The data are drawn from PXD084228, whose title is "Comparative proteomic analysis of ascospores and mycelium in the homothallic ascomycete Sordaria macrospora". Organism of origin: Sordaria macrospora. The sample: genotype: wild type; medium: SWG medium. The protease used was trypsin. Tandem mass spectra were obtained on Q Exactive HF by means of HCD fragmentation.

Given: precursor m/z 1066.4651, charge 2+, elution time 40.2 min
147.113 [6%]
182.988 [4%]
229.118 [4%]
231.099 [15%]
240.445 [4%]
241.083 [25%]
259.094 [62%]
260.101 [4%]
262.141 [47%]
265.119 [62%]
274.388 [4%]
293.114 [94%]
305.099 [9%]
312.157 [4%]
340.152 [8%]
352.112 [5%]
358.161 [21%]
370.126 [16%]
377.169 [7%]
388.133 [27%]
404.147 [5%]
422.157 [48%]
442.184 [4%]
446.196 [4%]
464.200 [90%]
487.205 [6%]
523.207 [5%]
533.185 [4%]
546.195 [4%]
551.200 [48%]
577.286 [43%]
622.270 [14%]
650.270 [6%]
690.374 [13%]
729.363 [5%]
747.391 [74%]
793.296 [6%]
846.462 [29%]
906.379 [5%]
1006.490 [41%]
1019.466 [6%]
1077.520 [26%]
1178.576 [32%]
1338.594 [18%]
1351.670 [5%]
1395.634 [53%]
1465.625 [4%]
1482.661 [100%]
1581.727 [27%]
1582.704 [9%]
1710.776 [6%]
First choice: YEEEVSGC[Carbamidomethyl]TAC[Carbamidomethyl]VGLISDDK
Confidence: firm
Elemental formula: C87H138N22O36S2 | Theoretical neutral mass: 2130.9086 Da | Precursor mass error: +3.3 ppm | Species: Sordaria macrospora
Assigned peaks: {"y1": 147.11, "y2": 262.14, "y3": 377.17, "y4": 464.20, "y5": 577.29, "y6": 690.37, "y7": 747.39, "y8": 846.46, "y9": 1006.49, "y10": 1077.52, "y11": 1178.58, "y12": 1338.59, "y13": 1395.63, "y14": 1482.66, "y15": 1581.73, "y16": 1710.78, "b2": 293.11, "b3": 422.16, "b4": 551.20, "b5": 650.27, "y14-NH3": 1465.63, "b3-H2O": 404.15, "b4-H2O": 533.19, "a2": 265.12, "a4": 523.21, "a5": 622.27, "EV internal": 229.12, "EE-CO internal": 231.10, "EE-H2O internal": 241.08, "EE internal": 259.09, "EEV-H2O internal": 340.15, "EEV internal": 358.16, "EEEV internal": 487.21}